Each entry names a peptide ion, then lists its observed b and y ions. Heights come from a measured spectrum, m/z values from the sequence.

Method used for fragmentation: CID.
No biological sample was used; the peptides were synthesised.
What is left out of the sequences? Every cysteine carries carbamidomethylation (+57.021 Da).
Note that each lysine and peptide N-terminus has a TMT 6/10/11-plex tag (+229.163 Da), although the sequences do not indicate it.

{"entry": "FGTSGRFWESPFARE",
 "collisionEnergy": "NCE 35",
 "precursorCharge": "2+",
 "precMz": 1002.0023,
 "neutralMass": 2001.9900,
 "productMz": [375.199, 377.239, 434.260, 491.769, 522.267, 535.308, 584.775, 619.320, 622.340, 649.330, 662.825, 679.361, 691.336, 692.846, 706.352, 734.852, 741.372, 785.376, 813.887, 814.907, 835.462, 850.425, 928.476, 982.531, 1021.474, 1168.610, 1297.653, 1324.643, 1381.665, 1384.685, 1481.737, 1628.806, 1699.843],
 "h": [20, 40, 20, 20, 10, 40, 30, 100, 40, 90, 20, 50, 20, 50, 719, 50, 30, 30, 40, 150, 160, 160, 999, 30, 80, 160, 589, 10, 20, 70, 10, 20, 40],
 "assignment": ["y(3)", "b(1)", "b(2)", "b(7)^2+", "y(4)", "b(3)", "y(9)^2+", "y(5)", "b(4)", "b(9)^2+", "y(10)^2+", "b(5)", "y(11)^2+", "b(10)^2+", "y(6)", "y(12)^2+", "b(11)^2+", "y(13)^2+", "y(14)^2+", "b(12)^2+", "b(6)", "b(13)^2+", "b(14)^2+", "b(7)", "y(8)", "b(8)", "b(9)", "y(10)", "y(11)", "b(10)", "b(11)", "b(12)", "b(13)"]}

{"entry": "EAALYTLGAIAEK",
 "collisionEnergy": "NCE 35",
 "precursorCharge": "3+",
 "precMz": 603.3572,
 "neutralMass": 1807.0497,
 "productMz": [345.223, 376.276, 380.742, 430.250, 465.795, 501.287, 505.318, 516.319, 576.355, 614.371, 689.440, 760.477, 777.434, 817.498, 878.482, 991.566, 1048.588, 1119.625],
 "h": [19, 773, 19, 38, 19, 19, 999, 38, 943, 38, 189, 38, 113, 75, 57, 38, 19, 113],
 "assignment": ["y(4)^2+", "y(1)", "y(5)^2+", "b(2)", "y(7)^2+", "b(3)", "y(2)", "y(8)^2+", "y(3)", "b(4)", "y(4)", "y(5)", "b(5)", "y(6)", "b(6)", "b(7)", "b(8)", "b(9)"]}

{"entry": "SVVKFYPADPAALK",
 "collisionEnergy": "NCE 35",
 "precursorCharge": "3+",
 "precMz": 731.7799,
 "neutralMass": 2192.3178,
 "productMz": [317.202, 364.747, 376.276, 416.271, 436.802, 489.360, 506.305, 510.336, 515.339, 560.397, 587.837, 591.868, 631.434, 640.394, 661.371, 675.913, 733.426, 781.953, 817.471, 840.000, 843.514, 852.990, 872.597, 889.534, 909.532, 914.551, 939.069, 1011.604, 1019.665, 1174.667, 1182.729, 1321.735, 1350.819, 1465.846],
 "h": [50, 10, 360, 70, 220, 310, 40, 659, 50, 300, 20, 999, 90, 80, 40, 200, 50, 30, 90, 60, 110, 110, 40, 60, 30, 40, 40, 430, 330, 40, 100, 10, 10, 40],
 "assignment": ["b(1)", "y(5)^2+", "y(1)", "b(2)", "b(4)^2+", "y(2)", "y(8)^2+", "b(5)^2+", "b(3)", "y(3)", "y(9)^2+", "b(6)^2+", "y(4)", "b(7)^2+", "y(10)^2+", "b(8)^2+", "b(9)^2+", "b(10)^2+", "b(11)^2+", "y(11)^2+", "y(6)", "b(12)^2+", "b(4)", "y(12)^2+", "b(13)^2+", "y(7)", "y(13)^2+", "y(8)", "b(5)", "y(9)", "b(6)", "y(10)", "b(8)", "b(9)"]}

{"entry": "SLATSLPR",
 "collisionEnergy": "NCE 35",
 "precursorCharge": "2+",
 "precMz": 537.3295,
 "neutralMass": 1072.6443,
 "productMz": [175.119, 272.172, 287.171, 317.202, 385.256, 430.286, 472.288, 501.323, 573.336, 602.371, 644.373, 689.403, 757.457, 802.487, 899.540],
 "h": [178, 214, 18, 321, 125, 339, 321, 464, 268, 250, 482, 892, 500, 999, 125],
 "assignment": ["y(1)", "y(2)", "y(5)^2+", "b(1)", "y(3)", "b(2)", "y(4)", "b(3)", "y(5)", "b(4)", "y(6)", "b(5)", "y(7)", "b(6)", "b(7)"]}

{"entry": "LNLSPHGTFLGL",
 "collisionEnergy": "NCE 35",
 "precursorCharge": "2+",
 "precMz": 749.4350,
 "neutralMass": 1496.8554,
 "productMz": [302.207, 343.254, 446.266, 449.276, 457.297, 474.777, 525.301, 550.324, 570.381, 598.835, 607.345, 655.377, 657.413, 683.888, 754.466, 841.457, 891.525, 928.489, 948.546, 1049.594, 1155.616, 1196.662],
 "h": [10, 90, 150, 20, 110, 180, 529, 20, 80, 939, 20, 999, 370, 569, 20, 150, 260, 30, 50, 60, 20, 10],
 "assignment": ["y(3)", "b(1)", "b(6)^2+", "y(4)", "b(2)", "b(7)^2+", "b(8)^2+", "y(5)", "b(3)", "b(9)^2+", "y(6)", "b(10)^2+", "b(4)", "b(11)^2+", "b(5)", "y(8)", "b(6)", "y(9)", "b(7)", "b(8)", "y(11)", "b(9)"]}

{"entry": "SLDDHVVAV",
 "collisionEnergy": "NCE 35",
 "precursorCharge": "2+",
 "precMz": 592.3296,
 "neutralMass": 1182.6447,
 "productMz": [288.192, 399.203, 434.232, 448.737, 498.272, 524.319, 533.790, 545.313, 639.346, 660.340, 797.399, 896.468],
 "h": [10, 240, 20, 460, 999, 20, 649, 130, 60, 30, 60, 80],
 "assignment": ["y(3)", "b(5)^2+", "y(8)^2+", "b(6)^2+", "b(7)^2+", "y(5)", "b(8)^2+", "b(3)", "y(6)", "b(4)", "b(5)", "b(6)"]}

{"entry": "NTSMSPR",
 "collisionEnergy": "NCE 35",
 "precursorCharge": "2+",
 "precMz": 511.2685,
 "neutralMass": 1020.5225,
 "productMz": [175.119, 245.626, 272.172, 344.213, 359.204, 445.261, 490.244, 532.293, 577.276, 663.333, 678.324, 750.365, 847.418],
 "h": [114, 21, 166, 177, 62, 94, 250, 156, 104, 364, 239, 999, 114],
 "assignment": ["y(1)", "y(4)^2+", "y(2)", "b(1)", "y(3)", "b(2)", "y(4)", "b(3)", "y(5)", "b(4)", "y(6)", "b(5)", "b(6)"]}

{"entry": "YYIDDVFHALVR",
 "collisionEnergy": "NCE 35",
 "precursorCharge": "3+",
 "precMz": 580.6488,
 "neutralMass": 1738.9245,
 "productMz": [175.119, 229.658, 274.187, 298.187, 371.722, 387.271, 393.234, 421.256, 458.309, 478.769, 536.283, 556.297, 592.825, 595.367, 641.819, 669.381, 674.356, 677.337, 733.880, 742.436, 783.414, 784.408, 841.504, 899.435, 956.531, 998.503, 1071.558, 1145.572],
 "h": [60, 20, 70, 559, 450, 320, 50, 569, 999, 759, 210, 330, 10, 969, 500, 200, 30, 400, 150, 649, 170, 669, 60, 949, 30, 500, 10, 340],
 "assignment": ["y(1)", "y(4)^2+", "y(2)", "y(5)^2+", "y(6)^2+", "y(3)", "b(1)", "y(7)^2+", "y(4)", "y(8)^2+", "y(9)^2+", "b(2)", "y(10)^2+", "y(5)", "b(8)^2+", "b(3)", "y(11)^2+", "b(9)^2+", "b(10)^2+", "y(6)", "b(11)^2+", "b(4)", "y(7)", "b(5)", "y(8)", "b(6)", "y(9)", "b(7)"]}

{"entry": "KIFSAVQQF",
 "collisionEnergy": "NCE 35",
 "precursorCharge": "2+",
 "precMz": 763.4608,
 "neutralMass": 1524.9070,
 "productMz": [294.145, 422.203, 467.810, 503.328, 552.863, 587.428, 616.892, 679.341, 680.921, 700.512, 847.581, 934.613, 1005.650, 1104.718, 1232.777],
 "h": [30, 20, 40, 160, 160, 60, 639, 10, 999, 40, 60, 40, 110, 240, 140],
 "assignment": ["y(2)", "y(3)", "b(4)^2+", "b(5)^2+", "b(6)^2+", "b(1)", "b(7)^2+", "y(6)", "b(8)^2+", "b(2)", "b(3)", "b(4)", "b(5)", "b(6)", "b(7)"]}

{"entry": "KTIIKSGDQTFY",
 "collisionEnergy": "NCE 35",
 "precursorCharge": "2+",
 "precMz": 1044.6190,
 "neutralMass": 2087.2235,
 "productMz": [558.256, 587.428, 644.343, 673.283, 679.971, 688.476, 700.885, 708.481, 730.304, 765.995, 801.560, 817.336, 830.024, 880.548, 914.644, 954.082, 1174.594, 1271.902, 1287.678, 1358.934, 1400.762, 1501.810, 1530.982],
 "h": [10, 80, 20, 10, 30, 40, 10, 40, 40, 999, 60, 30, 160, 140, 80, 320, 60, 30, 30, 10, 10, 50, 20],
 "assignment": ["y(4)", "b(1)", "y(9)^2+", "y(5)", "b(6)^2+", "b(2)", "y(10)^2+", "b(7)^2+", "y(6)", "b(8)^2+", "b(3)", "y(7)", "b(9)^2+", "b(10)^2+", "b(4)", "b(11)^2+", "y(8)", "b(5)", "y(9)", "b(6)", "y(10)", "y(11)", "b(8)"]}

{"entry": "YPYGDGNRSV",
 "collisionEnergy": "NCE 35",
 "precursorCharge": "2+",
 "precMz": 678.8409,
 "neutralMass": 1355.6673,
 "productMz": [393.234, 482.728, 490.286, 532.284, 576.785, 620.301, 647.311, 653.350, 704.332, 710.371, 825.398, 867.396, 882.419, 964.448, 996.462],
 "h": [490, 20, 10, 999, 200, 100, 50, 80, 40, 30, 919, 30, 30, 849, 30],
 "assignment": ["b(1)", "y(9)^2+", "b(2)", "y(5)", "b(8)^2+", "b(9)^2+", "y(6)", "b(3)", "y(7)", "b(4)", "b(5)", "y(8)", "b(6)", "y(9)", "b(7)"]}

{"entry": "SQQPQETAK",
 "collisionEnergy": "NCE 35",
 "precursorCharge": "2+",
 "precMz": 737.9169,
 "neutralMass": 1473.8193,
 "productMz": [317.202, 376.276, 445.261, 447.313, 451.761, 515.790, 548.361, 573.319, 670.372, 677.403, 798.431, 805.462, 902.514, 927.473, 1028.521, 1030.573, 1099.558, 1158.632],
 "h": [86, 157, 185, 114, 14, 14, 257, 628, 29, 128, 71, 29, 999, 185, 86, 86, 86, 43],
 "assignment": ["b(1)", "y(1)", "b(2)", "y(2)", "y(6)^2+", "y(7)^2+", "y(3)", "b(3)", "b(4)", "y(4)", "b(5)", "y(5)", "y(6)", "b(6)", "b(7)", "y(7)", "b(8)", "y(8)"]}